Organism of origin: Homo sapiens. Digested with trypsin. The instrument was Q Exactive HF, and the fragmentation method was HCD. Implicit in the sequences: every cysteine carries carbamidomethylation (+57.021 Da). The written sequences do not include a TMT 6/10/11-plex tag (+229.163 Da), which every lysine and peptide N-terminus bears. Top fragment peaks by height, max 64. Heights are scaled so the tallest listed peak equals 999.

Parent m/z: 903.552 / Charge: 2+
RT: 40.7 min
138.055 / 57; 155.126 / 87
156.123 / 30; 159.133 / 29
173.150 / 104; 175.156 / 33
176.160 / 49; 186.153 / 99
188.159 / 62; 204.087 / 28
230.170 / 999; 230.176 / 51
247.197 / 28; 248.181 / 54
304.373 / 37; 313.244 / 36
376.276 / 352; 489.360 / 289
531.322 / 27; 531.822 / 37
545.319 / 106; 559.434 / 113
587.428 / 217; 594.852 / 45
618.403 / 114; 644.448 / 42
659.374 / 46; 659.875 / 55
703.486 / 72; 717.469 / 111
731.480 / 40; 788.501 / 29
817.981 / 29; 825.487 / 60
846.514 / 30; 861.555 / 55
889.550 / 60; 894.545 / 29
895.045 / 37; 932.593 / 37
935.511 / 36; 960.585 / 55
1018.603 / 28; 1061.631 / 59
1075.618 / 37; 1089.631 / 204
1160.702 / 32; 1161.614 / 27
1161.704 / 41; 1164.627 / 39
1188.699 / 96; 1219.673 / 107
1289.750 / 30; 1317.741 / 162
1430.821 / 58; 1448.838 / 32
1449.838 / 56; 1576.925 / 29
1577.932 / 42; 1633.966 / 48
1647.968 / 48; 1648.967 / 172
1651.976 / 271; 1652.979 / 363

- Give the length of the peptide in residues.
  11 amino acid residues.

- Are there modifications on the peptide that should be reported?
  No modification to report.

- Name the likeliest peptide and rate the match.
  KGSGTAEVELK
Estimated probability: 99%

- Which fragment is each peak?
  230.170 intact tag, 376.276 y1, 489.360 y2, 545.319 b7++, 559.434 a1, 587.428 b1, 594.852 b8++, 618.403 y3, 644.448 b2, 659.374 b9++, 659.875 b9++ isotope, 703.486 a3, 717.469 y4, 731.480 b3, 788.501 b4, 846.514 y5, 861.555 a5, 889.550 b5, 894.545 prec-H2O++, 895.045 prec-NH3++, 932.593 a6, 960.585 b6, 1018.603 y7, 1061.631 a7, 1075.618 y8, 1089.631 b7, 1160.702 a8, 1161.704 a8 isotope, 1188.699 b8, 1219.673 y10, 1289.750 a9, 1317.741 b9, 1430.821 b10

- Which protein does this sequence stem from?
  Pyruvate kinase PKM (PKM, P14618), residues 125 to 135.